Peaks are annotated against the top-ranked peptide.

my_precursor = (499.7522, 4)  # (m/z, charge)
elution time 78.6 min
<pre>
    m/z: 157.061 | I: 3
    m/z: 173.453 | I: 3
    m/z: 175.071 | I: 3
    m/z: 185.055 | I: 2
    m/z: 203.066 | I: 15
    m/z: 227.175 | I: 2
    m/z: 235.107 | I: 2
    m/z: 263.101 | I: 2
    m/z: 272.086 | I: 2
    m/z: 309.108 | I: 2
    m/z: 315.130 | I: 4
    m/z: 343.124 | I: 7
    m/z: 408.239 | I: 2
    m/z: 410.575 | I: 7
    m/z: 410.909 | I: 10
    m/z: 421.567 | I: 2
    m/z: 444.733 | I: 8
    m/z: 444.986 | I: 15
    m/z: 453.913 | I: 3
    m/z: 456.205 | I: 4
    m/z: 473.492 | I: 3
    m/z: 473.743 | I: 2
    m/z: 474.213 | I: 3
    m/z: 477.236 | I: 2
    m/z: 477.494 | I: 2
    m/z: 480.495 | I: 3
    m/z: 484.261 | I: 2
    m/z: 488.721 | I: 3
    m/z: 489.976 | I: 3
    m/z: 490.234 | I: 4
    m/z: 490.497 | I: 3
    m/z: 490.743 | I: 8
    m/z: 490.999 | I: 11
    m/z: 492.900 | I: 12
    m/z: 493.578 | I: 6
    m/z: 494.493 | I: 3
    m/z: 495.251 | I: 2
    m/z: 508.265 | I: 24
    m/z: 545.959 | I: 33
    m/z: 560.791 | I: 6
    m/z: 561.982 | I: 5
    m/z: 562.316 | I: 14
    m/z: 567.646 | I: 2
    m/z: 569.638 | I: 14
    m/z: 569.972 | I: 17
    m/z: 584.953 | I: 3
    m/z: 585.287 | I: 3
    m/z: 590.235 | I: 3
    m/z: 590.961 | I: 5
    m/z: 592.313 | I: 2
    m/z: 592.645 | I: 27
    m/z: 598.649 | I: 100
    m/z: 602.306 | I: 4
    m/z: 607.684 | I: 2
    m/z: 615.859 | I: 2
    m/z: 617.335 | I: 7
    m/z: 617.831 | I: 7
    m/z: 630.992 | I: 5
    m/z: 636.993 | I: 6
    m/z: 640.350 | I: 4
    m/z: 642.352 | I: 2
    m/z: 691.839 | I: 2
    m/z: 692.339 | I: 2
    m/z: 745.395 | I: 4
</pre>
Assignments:
y15 3+: 598.649
y13 3+: 545.959
y12 3+: 508.265
y14 3+ M+1: 569.972
b2: 203.066
y14 3+: 569.638
b4-H2O: 343.124
y16 3+: 636.993
b5-H2O: 456.205
y10 2+: 602.306
a2: 175.071
y11 3+: 453.913
b2-H2O: 185.055
p-H2O 4+: 495.251
b3-H2O: 272.086
y7 2+: 408.239
First choice: SDSAIYRC(+57.02)EVVALNDRK
Estimated confidence: secure
PTMs: carbamidomethylation on C8
Chemical formula: C83H138N26O29S
Theoretical neutral mass: 1994.9844 Da
Error: -2.3 ppm
Explained intensity: 50%
Cleavages seen: 8 of 16
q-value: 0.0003
Protein match: Junctional adhesion molecule C (Jam3, Q9D8B7)
Neutral mass: 1994.980 Da
Order not fixed by the main ion series: C8-V10, V11-K17

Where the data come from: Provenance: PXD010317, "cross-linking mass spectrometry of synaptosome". Taxonomy: Mus musculus. Experimental condition: run type: fraction series; strain: C57BL/6; material: hippocampus; extract: synaptosome fraction; treatment: DSSO cross-linking; fraction: SCX fraction 19. Protease used: trypsin. The fragmentation method was CID, and the measurements were made on LTQ Orbitrap Elite.